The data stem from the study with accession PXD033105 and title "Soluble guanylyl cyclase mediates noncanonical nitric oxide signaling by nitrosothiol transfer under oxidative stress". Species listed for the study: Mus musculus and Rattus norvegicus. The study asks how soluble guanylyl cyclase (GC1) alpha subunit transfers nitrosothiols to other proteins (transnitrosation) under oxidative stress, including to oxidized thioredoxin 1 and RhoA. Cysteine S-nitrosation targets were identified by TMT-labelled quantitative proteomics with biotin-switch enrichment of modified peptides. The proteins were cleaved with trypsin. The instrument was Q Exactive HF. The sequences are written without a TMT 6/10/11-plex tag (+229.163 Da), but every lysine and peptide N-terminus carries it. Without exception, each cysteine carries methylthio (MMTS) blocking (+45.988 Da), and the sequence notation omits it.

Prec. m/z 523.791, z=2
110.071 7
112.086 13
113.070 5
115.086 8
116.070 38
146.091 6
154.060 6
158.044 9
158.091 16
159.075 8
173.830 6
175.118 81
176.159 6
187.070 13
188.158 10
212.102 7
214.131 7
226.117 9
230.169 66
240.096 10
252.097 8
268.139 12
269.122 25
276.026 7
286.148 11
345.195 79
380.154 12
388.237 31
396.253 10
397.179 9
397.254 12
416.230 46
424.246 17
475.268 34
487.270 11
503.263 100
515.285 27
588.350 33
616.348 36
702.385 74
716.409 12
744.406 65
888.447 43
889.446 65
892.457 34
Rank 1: DASLQQR
Estimated probability: 98%
Modified residues: only the fixed ones
Share of listed intensity explained: 62%
Bond coverage: 6 of 6
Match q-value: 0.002
Observed mass: 1045.567 Da
Interpreted peaks:
110.071 7 n/a
112.086 13 R-NH3 immonium
113.070 5 n/a
115.086 8 n/a
116.070 38 n/a
146.091 6 n/a
154.060 6 n/a
158.044 9 n/a
158.091 16 y1-NH3
159.075 8 internal AS
173.830 6 n/a
175.118 81 y1
176.159 6 n/a
187.070 13 n/a
188.158 10 n/a
212.102 7 n/a
214.131 7 n/a
226.117 9 n/a
230.169 66 whole tag
240.096 10 n/a
252.097 8 n/a
268.139 12 n/a
269.122 25 n/a
276.026 7 n/a
286.148 11 y2-NH3
345.195 79 b1
380.154 12 n/a
388.237 31 a2
396.253 10 n/a
397.179 9 n/a
397.254 12 n/a
416.230 46 b2
424.246 17 n/a
475.268 34 a3
487.270 11 n/a
503.263 100 b3
515.285 27 n/a
588.350 33 a4
616.348 36 b4
702.385 74 y6
716.409 12 a5
744.406 65 b5
888.447 43 n/a
889.446 65 n/a
892.457 34 n/a